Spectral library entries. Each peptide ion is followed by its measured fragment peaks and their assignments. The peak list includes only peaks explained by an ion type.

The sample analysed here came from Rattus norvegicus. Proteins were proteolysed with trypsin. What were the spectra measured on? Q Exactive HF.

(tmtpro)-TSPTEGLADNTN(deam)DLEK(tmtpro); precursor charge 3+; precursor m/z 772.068
171.113	4	GL internal
216.098	4	NT internal
305.214	5	intact tag
314.098	5	TN(deam)D-H2O internal
332.109	4	TN(deam)D internal
406.262	10	b1
451.320	45	y1
475.284	6	b2-H2O
493.294	24	b2
562.352	9	a3
580.363	39	y2
663.401	4	a4
673.384	12	b4-H2O
691.395	18	b4
693.447	38	y3
792.442	5	a5
802.426	13	b5-H2O
808.474	20	y4
820.437	28	b5
859.447	16	b6-H2O
877.458	100	b6
923.500	34	y5
962.548	11	a7
972.533	4	b7-H2O
990.543	35	b7
1006.538	4	y6-H2O
1024.548	15	y6
1061.580	21	b8
1121.568	6	y7-NH3
1138.590	5	y7
1176.607	16	b9
1236.595	4	y8-NH3
1253.618	6	y8
1290.650	7	b10
1307.632	4	y9-NH3
1391.698	4	b11
Match probability: 99%

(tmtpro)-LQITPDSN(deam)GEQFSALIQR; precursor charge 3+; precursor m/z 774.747
120.081	11	Imm-F
175.119	19	y1
213.087	12	PD internal
300.119	9	PDS internal
303.177	14	y2
415.146	13	PDSN(deam) internal
416.261	17	y3
418.298	32	b1
529.345	14	y4
546.357	81	b2
600.383	17	y5
601.210	9	PDSN(deam)GE internal
631.446	11	a3
659.441	59	b3
687.415	53	y6
742.478	11	b4-H2O
760.489	100	b4
834.483	58	y7
945.516	10	y8-NH3
962.541	37	y8
972.569	9	b6
1091.584	9	y9
1148.606	27	y10
1174.628	8	b8
1263.634	10	y11
1350.665	16	y12
1360.693	8	b10
1465.692	10	y13
1544.728	11	y14-H2O
1562.745	39	y14
Match probability: 99%